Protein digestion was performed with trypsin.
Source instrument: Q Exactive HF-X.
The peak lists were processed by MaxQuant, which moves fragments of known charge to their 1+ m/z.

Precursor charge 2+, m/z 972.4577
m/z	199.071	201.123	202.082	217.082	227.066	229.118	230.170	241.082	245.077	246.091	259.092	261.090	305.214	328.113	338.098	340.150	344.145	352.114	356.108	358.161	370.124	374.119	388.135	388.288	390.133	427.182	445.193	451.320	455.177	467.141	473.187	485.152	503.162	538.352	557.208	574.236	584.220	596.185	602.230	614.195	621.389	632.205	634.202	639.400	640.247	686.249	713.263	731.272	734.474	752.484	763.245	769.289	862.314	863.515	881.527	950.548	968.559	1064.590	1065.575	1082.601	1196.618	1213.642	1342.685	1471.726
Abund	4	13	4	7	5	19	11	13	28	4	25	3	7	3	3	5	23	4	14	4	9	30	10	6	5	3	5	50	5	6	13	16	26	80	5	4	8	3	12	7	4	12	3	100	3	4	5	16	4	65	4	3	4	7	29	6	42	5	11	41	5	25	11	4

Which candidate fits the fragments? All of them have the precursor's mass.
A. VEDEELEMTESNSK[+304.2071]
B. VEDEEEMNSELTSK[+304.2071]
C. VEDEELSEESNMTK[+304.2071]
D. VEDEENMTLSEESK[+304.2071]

B, peptide VEDEEEMNSELTSK[+304.2071].

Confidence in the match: 0.99
Annotated peaks:
451.320	y1+
538.352	y2+
639.400	y3+
752.484	y4+
881.527	y5+
968.559	y6+
1082.601	y7+
1213.642	y8+
1342.685	y9+
1471.726	y10+
229.118	b2+
344.145	b3+
473.187	b4+
602.230	b5+
731.272	b6+
862.314	b7+
621.389	y3-H2O+
734.474	y4-H2O+
863.515	y5-H2O+
950.548	y6-H2O+
1064.590	y7-H2O+
1065.575	y7-NH3+
1196.618	y8-NH3+
455.177	b4-H2O+
584.220	b5-H2O+
713.263	b6-H2O+
201.123	a2+
445.193	a4+
574.236	a5+
199.071	int. SE-H2O
202.082	int. NS
217.082	int. SE
227.066	int. ED-H2O
241.082	int. EE-H2O
245.077	int. ED
246.091	int. MN
259.092	int. EE
261.090	int. EM
356.108	int. EDE-H2O
370.124	int. EEE-H2O
374.119	int. EDE
388.135	int. EEE
390.133	int. EEM
503.162	int. EDEE
305.214	tag ion